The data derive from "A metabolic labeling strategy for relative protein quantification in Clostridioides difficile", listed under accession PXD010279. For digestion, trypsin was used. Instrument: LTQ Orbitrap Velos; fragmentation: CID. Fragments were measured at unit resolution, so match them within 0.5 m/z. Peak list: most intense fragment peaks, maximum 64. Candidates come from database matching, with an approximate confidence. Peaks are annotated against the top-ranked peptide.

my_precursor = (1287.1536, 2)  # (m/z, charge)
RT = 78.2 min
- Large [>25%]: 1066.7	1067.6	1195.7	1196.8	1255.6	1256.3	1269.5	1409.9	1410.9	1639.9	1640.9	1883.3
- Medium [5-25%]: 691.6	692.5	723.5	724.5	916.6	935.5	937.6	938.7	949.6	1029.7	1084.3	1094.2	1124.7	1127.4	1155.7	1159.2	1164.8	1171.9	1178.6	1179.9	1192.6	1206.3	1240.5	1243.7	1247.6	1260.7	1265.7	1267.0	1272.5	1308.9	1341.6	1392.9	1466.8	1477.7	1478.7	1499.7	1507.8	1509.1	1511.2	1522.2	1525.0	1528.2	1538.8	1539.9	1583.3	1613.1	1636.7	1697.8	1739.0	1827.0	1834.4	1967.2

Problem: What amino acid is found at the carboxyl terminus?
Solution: Lysine [K].

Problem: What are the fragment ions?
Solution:
- b6, 691.6
- y6, 723.5
- b9-H2O, 916.6
- y8, 937.6
- y8 isotope, 938.7
- y9, 1066.7
- y9 isotope, 1067.6
- b11, 1164.8
- y10-NH3, 1178.6
- y10, 1195.7
- y22-H2O++, 1196.8
- b12-H2O, 1247.6
- b12, 1265.7
- y11, 1308.9
- y12, 1409.9
- b14, 1507.8
- y13, 1538.8
- y13 isotope, 1539.9
- b15, 1636.7
- y14, 1639.9
- y15, 1739.0
- y17, 1883.3

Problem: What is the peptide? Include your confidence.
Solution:
  YVLIAMGSVTETIEETIDYLNAK (prob. 0.99)

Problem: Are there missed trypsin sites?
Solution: It has none.

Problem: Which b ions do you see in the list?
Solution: b6, b11, b12, b14 and b15.

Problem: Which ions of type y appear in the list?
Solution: y6, y8, y9, y10, y11, y12, y13, y14, y15 and y17.

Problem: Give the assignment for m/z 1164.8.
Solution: m/z 1164.8: b11, the first 11 residues (YVLIAMGSVTE), charge 1+.